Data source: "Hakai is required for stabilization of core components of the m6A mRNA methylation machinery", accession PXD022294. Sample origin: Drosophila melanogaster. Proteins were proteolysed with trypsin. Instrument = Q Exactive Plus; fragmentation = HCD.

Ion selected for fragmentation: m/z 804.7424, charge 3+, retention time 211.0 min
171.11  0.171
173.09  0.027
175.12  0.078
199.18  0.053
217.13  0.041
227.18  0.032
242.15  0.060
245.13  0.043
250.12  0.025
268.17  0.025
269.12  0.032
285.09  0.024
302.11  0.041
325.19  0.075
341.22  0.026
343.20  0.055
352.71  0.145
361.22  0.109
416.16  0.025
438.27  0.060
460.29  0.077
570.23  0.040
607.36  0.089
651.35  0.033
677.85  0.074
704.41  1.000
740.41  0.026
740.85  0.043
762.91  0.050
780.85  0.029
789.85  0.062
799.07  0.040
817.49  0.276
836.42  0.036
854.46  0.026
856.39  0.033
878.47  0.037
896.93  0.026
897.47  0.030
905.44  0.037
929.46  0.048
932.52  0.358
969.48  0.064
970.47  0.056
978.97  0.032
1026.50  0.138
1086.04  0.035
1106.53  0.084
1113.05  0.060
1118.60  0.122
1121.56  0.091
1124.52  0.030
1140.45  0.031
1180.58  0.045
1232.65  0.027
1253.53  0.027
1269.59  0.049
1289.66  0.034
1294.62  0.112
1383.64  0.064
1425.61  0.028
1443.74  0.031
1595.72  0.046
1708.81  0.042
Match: AVATIFHNDGPGNWDLPFVSVR, 99%
Modified residues: none
Monoisotopic mass: 2411.2022 Da
Precursor error: +1.3 ppm
Organism: Drosophila melanogaster
Residues whose order the peaks leave open: A1-V2, S20-V21
Assignments: 704.41 y6 | 932.52 y8 | 817.49 y7 | 171.11 b2 | 352.71 y6++ | 1026.50 b10 | 1118.60 y9 | 1294.62 b13 | 361.22 y3 | 1121.56 y20++ | 607.36 y5 | 1106.53 b11-NH3 | 175.12 y1 | 460.29 y4 | 325.19 b4-H2O | 969.48 b9 | 789.85 b15-NH3++ | 242.15 b3 | 438.27 b5-H2O | 1113.05 y20-NH3++ | 343.20 b4 | 1595.72 b15 | 1180.58 b12 | 740.85 b14++ | 245.13 internal-PF | 1708.81 b16 | 217.13 internal-PF-CO | 302.11 internal-WD | 570.23 internal-PGNWD | 799.07 precursor-NH3+++ | 905.44 y16++ | 1086.04 y19++ | 1289.66 y11 | 269.12 internal-PGN | 978.97 y17++ | 1443.74 y13 | 173.09 internal-AT | 1232.65 y10 | 854.46 b8 | 740.41 b7 | 896.93 y16-NH3++ | 416.16 internal-NWD